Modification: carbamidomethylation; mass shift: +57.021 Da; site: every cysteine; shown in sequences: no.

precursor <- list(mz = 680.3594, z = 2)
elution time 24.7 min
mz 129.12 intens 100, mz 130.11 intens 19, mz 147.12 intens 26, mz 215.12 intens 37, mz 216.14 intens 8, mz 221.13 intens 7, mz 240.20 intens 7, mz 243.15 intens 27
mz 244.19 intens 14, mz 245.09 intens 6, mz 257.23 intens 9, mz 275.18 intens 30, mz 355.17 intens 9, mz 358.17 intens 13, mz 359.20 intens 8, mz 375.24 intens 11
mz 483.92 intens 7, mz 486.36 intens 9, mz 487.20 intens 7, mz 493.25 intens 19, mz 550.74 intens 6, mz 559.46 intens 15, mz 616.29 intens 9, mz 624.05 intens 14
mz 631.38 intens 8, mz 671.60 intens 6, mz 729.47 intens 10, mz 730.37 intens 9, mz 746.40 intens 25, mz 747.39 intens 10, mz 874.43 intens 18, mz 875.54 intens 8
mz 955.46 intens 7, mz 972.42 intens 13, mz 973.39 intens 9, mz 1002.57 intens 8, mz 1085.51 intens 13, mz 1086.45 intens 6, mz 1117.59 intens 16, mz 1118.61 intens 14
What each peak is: 147.12 = y1; 1002.57 = y9; 358.17 = b3; 616.29 = b5; 972.42 = b9; 129.12 = y1-H2O; 243.15 = y2-NH3; 955.46 = b9-NH3; 671.60 = precursor-H2O^2; 973.39 = b9 isotope
Assignment: ENNEEVSAVKLK [secure, 98%]
Modified residues: none; Error: +0.1 ppm; Share of listed intensity explained: 37%; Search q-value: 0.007; Precursor neutral mass: 1358.704 Da; Order not shown by the fragments: E1-N3, V6-V9, K10-L11

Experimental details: Organism of origin: Flavobacterium sp. 316. The study asks how rhizosphere Flavobacterium acquire phosphorus. The model strain Flavobacterium johnsoniae DSM2064 was grown in triplicate cultures in minimal medium with replete or deplete phosphate, and proteins were analysed by label-free shotgun proteomics. Recorded for this sample: strain: DSM2064 (UW101); treatment: phosphate deplete; dose: 50 µM KH2PO4; medium: Minimal A medium with glucose. Digested with trypsin. MS used: Orbitrap Fusion ETD. Fragments were measured at unit resolution, so match them within 0.5 m/z.